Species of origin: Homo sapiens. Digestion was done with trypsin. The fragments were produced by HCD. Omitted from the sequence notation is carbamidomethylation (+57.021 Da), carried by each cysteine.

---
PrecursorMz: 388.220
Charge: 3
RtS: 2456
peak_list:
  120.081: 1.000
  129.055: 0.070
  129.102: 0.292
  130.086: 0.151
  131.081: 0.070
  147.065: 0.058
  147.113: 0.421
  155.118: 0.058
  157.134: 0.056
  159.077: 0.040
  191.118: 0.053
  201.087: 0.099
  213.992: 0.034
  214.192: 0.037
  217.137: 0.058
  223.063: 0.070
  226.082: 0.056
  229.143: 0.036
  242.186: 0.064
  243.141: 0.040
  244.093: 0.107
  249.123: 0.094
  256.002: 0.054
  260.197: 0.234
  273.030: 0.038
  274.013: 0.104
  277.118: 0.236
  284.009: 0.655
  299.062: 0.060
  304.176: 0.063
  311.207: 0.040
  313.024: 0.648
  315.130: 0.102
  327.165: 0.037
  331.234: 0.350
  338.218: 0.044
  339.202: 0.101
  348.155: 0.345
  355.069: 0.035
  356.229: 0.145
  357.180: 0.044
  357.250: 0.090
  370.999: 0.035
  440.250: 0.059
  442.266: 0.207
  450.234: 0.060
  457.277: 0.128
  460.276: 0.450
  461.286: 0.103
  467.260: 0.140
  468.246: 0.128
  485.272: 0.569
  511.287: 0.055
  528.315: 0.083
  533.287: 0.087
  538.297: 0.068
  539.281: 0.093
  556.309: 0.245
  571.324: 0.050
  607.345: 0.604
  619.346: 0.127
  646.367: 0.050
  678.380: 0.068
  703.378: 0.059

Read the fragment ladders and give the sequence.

Precursor m/z 388.220 at 3+ works out to 1161.638 Da neutral mass.

We read the y series from the C-terminus, starting from water plus a proton (19.018):
y1 147.113: +128.095 = K
y2 260.197: +113.084 = L/I
y3 331.234: +71.037 = A
y4 460.276: +129.042 = E
y5 607.345: +147.069 = F
y6 678.380: +71.035 = A
From the final y ion to the whole peptide (MH+): 484.27 = residues left unassigned

The b series goes from the N-terminus, and its starting value is a proton (1.007):
b2 242.186: +241.179 = maybe K + L/I; order not shown
b3 356.229: +114.043 = N
b4 485.272: +129.043 = E
b5 556.309: +71.037 = A
b6 703.378: +147.069 = F

That gives <gap 241.179>NEAFEALK; these steps do not settle the rest. I and L are not distinguished.

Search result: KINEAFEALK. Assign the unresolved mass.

KI weighs 241.179, for the gap of 241.179.
The whole peptide comes to 1161.639 Da, against 1161.638 measured.

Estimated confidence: 0.99
What each peak is: Imm-F = 120.081 | y1-H2O = 129.102 | y1-NH3 = 130.086 | y1 = 147.113 | int EA = 201.087 | a2 = 214.192 | int NE-H2O = 226.082 | b2 = 242.186 | b4++ = 243.141 | int NE = 244.093 | int FE-CO = 249.123 | y2 = 260.197 | int FE = 277.118 | y5++ = 304.176 | int NEA = 315.130 | y3 = 331.234 | b3-H2O = 338.218 | b3-NH3 = 339.202 | int EAF = 348.155 | b3 = 356.229 | int INE = 357.180 | y4-H2O = 442.266 | a4 = 457.277 | y4 = 460.276 | b4-H2O = 467.260 | b4-NH3 = 468.246 | b4 = 485.272 | a5 = 528.315 | b5-H2O = 538.297 | b5-NH3 = 539.281 | b5 = 556.309 | y5 = 607.345 | y6 = 678.380 | b6 = 703.378